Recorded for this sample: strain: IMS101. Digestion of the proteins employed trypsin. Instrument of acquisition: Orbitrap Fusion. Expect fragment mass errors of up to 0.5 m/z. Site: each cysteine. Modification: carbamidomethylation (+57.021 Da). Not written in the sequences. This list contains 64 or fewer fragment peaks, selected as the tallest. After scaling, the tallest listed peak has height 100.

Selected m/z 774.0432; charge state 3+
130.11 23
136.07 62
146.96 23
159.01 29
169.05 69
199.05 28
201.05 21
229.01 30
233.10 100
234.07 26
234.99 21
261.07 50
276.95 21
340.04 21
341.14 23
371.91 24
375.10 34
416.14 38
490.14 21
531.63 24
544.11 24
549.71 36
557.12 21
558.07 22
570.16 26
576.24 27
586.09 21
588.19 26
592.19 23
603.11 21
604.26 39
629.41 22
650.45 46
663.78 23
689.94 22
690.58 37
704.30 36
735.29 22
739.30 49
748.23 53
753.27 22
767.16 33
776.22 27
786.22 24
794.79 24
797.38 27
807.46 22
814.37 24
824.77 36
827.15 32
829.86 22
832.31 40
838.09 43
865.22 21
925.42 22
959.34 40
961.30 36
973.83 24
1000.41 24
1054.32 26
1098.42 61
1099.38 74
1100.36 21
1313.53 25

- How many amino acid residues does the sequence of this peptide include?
  19 residues in total.

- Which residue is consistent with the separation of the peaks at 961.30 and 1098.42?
  The observed gap, 137.12, agrees with the residue mass of histidine (H), 137.06.

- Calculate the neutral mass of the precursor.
  2319.108 Da, the result of (m/z minus 1.00728) times 3.

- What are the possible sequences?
  M(+15.99)LNLEDLYTIHEQNQDSIK 0.99

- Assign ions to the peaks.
  136.07 (immonium Y), 146.96 (y1), 233.10 (a2), 261.07 (b2), 375.10 (b3), 549.71 (y9^2+), 704.30 (y6), 794.79 (y13^2+), 814.37 (y7-18), 832.31 (y7), 961.30 (y8), 973.83 (y16^2+), 1098.42 (y9)

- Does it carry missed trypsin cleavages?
  Missed cleavages: none.